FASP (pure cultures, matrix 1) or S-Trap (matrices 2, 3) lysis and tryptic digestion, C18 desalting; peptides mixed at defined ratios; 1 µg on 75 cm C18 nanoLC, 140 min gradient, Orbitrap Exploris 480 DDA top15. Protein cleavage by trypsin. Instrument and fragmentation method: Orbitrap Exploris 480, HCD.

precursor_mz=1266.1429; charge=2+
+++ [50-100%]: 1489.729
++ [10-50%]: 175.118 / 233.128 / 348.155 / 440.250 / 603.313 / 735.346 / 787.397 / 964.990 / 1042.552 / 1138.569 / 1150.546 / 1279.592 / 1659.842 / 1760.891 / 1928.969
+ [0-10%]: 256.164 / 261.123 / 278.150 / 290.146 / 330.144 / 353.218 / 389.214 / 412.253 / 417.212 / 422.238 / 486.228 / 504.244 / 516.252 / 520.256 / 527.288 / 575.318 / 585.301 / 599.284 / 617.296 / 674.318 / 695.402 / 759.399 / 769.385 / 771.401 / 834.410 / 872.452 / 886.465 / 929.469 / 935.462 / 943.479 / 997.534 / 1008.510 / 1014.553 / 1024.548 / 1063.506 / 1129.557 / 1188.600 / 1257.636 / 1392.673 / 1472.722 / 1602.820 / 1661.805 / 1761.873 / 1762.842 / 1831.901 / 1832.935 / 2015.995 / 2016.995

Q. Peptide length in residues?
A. 24 amino acid residues.

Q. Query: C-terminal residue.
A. Arginine, written R.

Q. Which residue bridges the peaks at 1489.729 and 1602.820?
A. The spacing of 113.091 matches leucine or isoleucine (L/I), whose residue mass is 113.084.

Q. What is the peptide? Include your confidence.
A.
1. VGVPYSPATGLPIESQTVSQMVDR (99%)

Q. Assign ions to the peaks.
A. 175.118 = y1, 233.128 = internal PY-CO, 256.164 = b3, 261.123 = internal PY, 290.146 = y2, 330.144 = internal PYS-H2O, 348.155 = internal PYS, 353.218 = b4, 389.214 = y3, 417.212 = internal GVPY, 440.250 = internal PATGL, 520.256 = y4, 575.318 = a6, 585.301 = b6-H2O, 603.313 = b6, 617.296 = internal PYSPAT, 735.346 = y6, 771.401 = b8, 834.410 = y7, 872.452 = b9, 929.469 = b10, 935.462 = y8, 964.990 = y18(2+), 1008.510 = y19(2+), 1014.553 = a11, 1024.548 = b11-H2O, 1042.552 = b11, 1063.506 = y9, 1129.557 = y21-H2O(2+), 1138.569 = y21(2+), 1150.546 = y10, 1257.636 = precursor-NH3(2+), 1279.592 = y11, 1392.673 = y12, 1472.722 = y13-NH3, 1489.729 = y13, 1602.820 = y14, 1659.842 = y15, 1760.891 = y16, 1831.901 = y17, 1928.969 = y18, 2015.995 = y19, 2016.995 = y19 M+1

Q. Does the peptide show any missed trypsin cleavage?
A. None.

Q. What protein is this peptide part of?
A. UvrABC system protein A (uvrA, Q1MGN1, Rhizobium johnstonii), residues 118 to 141; the same sequence is also encoded elsewhere (other genes: 1).